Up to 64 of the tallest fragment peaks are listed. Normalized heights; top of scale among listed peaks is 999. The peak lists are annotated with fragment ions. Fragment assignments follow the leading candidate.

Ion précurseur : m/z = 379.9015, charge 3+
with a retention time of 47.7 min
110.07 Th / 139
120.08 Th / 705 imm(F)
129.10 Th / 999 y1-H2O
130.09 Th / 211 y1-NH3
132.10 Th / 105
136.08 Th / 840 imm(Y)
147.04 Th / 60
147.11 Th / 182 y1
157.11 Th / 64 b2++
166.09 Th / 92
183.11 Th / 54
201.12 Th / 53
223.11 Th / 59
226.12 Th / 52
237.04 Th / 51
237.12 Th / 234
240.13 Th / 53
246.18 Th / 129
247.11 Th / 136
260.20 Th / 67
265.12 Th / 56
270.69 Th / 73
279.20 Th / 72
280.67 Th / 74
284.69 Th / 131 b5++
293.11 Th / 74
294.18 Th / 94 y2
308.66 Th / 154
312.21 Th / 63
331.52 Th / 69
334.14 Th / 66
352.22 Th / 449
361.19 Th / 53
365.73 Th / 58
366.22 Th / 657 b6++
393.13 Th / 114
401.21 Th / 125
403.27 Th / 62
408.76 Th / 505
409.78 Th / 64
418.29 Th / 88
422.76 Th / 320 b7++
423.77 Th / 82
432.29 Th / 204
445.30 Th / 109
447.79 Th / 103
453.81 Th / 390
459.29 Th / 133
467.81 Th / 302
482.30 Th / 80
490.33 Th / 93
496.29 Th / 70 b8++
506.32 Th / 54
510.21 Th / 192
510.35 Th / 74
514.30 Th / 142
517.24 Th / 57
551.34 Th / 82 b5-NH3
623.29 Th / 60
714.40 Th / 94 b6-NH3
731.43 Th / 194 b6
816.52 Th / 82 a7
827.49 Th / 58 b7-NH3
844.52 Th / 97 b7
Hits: {"RRIAAYLFK": "99%"}
Formula: C54H88N16O11
Monoisotopic mass: 1136.6818 Da
Bonds covered: 5 of 8
Measured neutral mass: 1136.683 Da

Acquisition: The sample is from Homo sapiens. Recorded for this sample: extract: HLA-I bound peptides (immunoprecipitation). Digestion: none; peptides measured without protease treatment. Mass spectrometer Orbitrap Fusion Lumos, fragmentation HCD.